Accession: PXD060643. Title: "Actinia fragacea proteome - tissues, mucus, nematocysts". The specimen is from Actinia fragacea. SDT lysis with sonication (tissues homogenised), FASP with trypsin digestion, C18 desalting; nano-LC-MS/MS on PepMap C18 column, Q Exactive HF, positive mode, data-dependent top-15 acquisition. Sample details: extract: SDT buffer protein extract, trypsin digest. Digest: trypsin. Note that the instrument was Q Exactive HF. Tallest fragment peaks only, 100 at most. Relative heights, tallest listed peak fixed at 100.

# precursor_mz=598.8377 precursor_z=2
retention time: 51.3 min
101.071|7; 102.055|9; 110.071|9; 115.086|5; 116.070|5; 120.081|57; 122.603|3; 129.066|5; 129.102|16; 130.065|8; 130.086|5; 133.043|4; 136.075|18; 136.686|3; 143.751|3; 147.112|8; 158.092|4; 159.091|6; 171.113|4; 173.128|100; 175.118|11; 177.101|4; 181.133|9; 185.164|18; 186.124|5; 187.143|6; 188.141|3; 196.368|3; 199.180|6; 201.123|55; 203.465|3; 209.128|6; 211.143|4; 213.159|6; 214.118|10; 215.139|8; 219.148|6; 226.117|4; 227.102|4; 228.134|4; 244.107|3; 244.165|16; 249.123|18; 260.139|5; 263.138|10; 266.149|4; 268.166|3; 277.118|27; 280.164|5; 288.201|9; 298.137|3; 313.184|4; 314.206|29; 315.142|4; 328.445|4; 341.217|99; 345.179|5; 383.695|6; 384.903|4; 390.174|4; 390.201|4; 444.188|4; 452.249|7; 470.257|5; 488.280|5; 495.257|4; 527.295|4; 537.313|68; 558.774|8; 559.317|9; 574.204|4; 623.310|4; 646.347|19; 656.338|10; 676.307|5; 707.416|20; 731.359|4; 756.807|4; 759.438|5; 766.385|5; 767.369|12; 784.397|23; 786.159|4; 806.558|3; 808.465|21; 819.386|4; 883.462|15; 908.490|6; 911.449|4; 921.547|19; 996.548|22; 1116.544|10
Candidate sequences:
- SILVQWEPPK: 0.99
Elemental formula: C57H89N13O15
Monoisotopic mass: 1195.6601 Da
Matched intensity: 44%
Bonds covered: 8 of 9
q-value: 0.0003
From protein: Receptor-type tyrosine-protein phosphatase delta-like (LOC116307101, A0A6P8J0V6)
Neutral mass: 1195.661 Da
Fragment assignments: {"immonium Q": 101.071, "immonium E": 102.055, "y1-H2O+": 129.102, "y1-NH3+": 130.086, "y1+": 147.112, "immonium W": 159.091, "a2+": 173.128, "b2+": 201.123, "y2+": 244.165, "b3+": 314.206, "y3+": 341.217, "y6-H2O++": 383.695, "internal-QWE": 444.188, "y4-H2O+": 452.249, "y4+": 470.257, "internal-LVQW": 527.295, "y5+": 656.338, "y6-H2O+": 766.385, "y6-NH3+": 767.369, "y6+": 784.397, "y7+": 883.462, "y8+": 996.548}